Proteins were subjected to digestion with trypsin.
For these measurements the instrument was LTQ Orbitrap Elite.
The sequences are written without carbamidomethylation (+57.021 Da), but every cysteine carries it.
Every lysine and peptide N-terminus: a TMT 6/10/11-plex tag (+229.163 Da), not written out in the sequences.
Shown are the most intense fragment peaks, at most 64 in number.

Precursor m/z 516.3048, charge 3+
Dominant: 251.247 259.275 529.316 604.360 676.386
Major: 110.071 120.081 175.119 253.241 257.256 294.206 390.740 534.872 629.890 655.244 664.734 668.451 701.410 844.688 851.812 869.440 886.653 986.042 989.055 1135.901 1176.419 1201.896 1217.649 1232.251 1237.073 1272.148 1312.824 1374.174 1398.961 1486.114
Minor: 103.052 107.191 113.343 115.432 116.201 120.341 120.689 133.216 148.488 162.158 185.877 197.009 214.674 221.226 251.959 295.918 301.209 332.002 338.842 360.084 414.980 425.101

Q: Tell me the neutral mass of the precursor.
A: 1545.893 Da, the result of (m/z minus 1.00728) times 3.

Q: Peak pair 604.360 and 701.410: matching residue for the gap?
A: Delta = 97.050; match: proline (P) (residue mass 97.053).

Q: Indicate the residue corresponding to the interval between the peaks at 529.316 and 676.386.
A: Here the gap is 147.070, a match for phenylalanine (F) with its residue mass of 147.068.

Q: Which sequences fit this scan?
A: ALDFVAPGNGK
Certainty: 0.98

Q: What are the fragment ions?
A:
| m/z | ion |
|---|---|
| 120.081 | imm F |
| 301.209 | b(1) |
| 529.316 | b(3) |
| 604.360 | y(4) |
| 676.386 | b(4) |
| 701.410 | y(5) |

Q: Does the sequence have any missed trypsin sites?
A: None.

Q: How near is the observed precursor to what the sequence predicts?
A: The error is +0.3 ppm relative to the theoretical m/z of 516.3046.

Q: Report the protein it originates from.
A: Isocitrate dehydrogenase [NADP] (I1VYX6), residues 179 to 189 (shared; other genes: 3).